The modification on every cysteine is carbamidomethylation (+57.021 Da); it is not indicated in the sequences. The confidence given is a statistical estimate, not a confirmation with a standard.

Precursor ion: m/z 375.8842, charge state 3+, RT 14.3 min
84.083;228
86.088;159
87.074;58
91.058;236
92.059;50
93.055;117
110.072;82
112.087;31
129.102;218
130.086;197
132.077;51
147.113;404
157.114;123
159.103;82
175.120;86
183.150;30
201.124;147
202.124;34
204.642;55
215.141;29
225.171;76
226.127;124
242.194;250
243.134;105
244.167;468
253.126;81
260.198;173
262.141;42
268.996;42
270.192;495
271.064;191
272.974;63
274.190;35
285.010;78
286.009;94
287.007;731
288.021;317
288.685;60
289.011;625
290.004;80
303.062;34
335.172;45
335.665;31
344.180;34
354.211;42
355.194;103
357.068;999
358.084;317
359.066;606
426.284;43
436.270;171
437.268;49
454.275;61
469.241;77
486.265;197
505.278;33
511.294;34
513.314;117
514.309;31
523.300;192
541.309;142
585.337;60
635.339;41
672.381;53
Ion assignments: immonium R-NH3 = 112.09, y1-H2O = 129.10, y1-NH3 = 130.09, y1 = 147.11, b3-H2O²⁺ = 175.12, a2 = 242.19, y2 = 244.17, b2 = 270.19, y3-H2O = 354.21, y3-NH3 = 355.19, a4 = 426.28, b4-H2O = 436.27, b4 = 454.28, y4-NH3 = 469.24, y4 = 486.27, a5 = 513.31, b5-H2O = 523.30, b5 = 541.31, y5 = 585.34
Call: RLPSSVNQPK
Estimated confidence: 0.99
Other candidates: none
Elemental formula: C48H84N16O15; Share of listed intensity explained: 33%; Bond coverage: 6 of 9; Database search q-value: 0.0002; Protein match: Elongation factor Tu (tuf, Q04N79); Protein's organism: Streptococcus pneumoniae; Precursor neutral mass: 1124.631 Da; Residues the ladder does not order: R1-L2, P3-S4, N7-Q8

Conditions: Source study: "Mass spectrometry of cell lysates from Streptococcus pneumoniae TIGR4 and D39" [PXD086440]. The study covers Streptococcus pneumoniae TIGR4 and Streptococcus pneumoniae D39. Experimental condition: strain: TIGR4; genotype: wild type; material: cell lysate; extract: size-exclusion fractions 4-5, >10 kDa, SDS-PAGE band. The sample was digested using trypsin. What were the spectra measured on? Q Exactive HF.